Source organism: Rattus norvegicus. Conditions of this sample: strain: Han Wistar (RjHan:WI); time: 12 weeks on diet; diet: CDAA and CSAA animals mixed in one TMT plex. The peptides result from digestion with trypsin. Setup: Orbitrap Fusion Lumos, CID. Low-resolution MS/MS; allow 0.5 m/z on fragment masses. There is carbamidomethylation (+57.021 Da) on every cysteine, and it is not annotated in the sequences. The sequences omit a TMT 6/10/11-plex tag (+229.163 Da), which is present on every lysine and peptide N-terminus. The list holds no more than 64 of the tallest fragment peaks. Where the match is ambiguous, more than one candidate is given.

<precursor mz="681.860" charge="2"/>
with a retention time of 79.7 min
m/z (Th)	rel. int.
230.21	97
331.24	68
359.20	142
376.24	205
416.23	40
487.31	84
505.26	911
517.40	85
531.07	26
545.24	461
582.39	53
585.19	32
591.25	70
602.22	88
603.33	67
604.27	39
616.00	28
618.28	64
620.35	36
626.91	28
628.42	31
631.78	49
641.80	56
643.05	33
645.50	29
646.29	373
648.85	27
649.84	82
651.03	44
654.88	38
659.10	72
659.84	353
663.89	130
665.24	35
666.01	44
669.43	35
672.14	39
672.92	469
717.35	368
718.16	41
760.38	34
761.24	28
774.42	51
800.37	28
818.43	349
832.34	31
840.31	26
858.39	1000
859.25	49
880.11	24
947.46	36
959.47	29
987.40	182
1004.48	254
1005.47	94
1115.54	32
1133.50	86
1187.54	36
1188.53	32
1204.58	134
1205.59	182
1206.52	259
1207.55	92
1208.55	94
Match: EGETPDEK
Confidence in the match: 0.99
Elemental formula: C52[13C]8H97N11[15N]2O22; Backbone bonds with an ion: 7 of 7; Taxon: Rattus norvegicus; Measured neutral mass: 1361.705 Da
Fragment annotation:
b6	858.39
y2	505.26
p-H2O 2+	672.92
b3	545.24
b4	646.29
y4	717.35
y5	818.43
y7	1004.48
y1	376.24
b7	987.40
b1	359.20
y7 isotope	1005.47
y3-H2O	602.22
a3	517.40
y2-H2O	487.31
a1	331.24
a4	618.28
b6 isotope	859.25
y4 isotope	718.16
b2	416.23
y6	947.46
y3	620.35
b4-H2O	628.42
a7	959.47
y5-H2O	800.37
b6-H2O	840.31